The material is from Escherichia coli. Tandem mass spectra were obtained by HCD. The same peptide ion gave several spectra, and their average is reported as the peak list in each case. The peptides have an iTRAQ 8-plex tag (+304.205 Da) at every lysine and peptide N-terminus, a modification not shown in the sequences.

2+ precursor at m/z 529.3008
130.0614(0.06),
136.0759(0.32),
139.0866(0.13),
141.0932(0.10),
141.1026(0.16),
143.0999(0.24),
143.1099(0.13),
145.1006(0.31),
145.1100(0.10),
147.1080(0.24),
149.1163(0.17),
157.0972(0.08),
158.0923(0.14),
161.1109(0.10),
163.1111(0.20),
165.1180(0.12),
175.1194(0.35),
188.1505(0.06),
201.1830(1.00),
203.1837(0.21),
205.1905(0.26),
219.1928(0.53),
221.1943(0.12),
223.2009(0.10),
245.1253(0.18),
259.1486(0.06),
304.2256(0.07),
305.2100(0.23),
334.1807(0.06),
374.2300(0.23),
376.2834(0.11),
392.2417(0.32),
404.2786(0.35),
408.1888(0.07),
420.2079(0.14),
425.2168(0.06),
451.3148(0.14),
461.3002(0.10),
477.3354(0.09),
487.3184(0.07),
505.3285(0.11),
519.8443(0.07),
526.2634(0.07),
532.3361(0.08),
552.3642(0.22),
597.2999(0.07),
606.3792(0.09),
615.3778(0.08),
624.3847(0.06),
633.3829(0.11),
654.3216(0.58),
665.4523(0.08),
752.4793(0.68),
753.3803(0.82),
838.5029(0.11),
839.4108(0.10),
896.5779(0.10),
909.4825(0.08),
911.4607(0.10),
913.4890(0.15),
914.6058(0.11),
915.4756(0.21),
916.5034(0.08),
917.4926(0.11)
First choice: VGATYSR, probability 99%
PTMs: only the fixed ones; Molecular formula: C39[13C]7H76N13[15N]O14; Backbone bonds with an ion: 5 of 6; Residues the ladder does not order: Y5-S6
Annotated peaks: 136.0759 (imm. Y) | 158.0923 (y1-NH3) | 175.1194 (y1) | 245.1253 (y2-NH3) | 305.2100 (tag ion) | 376.2834 (a1) | 404.2786 (b1) | 408.1888 (y3-NH3) | 425.2168 (y3) | 461.3002 (b2) | 526.2634 (y4) | 532.3361 (b3) | 597.2999 (y5) | 615.3778 (b4-H2O) | 633.3829 (b4) | 654.3216 (y6)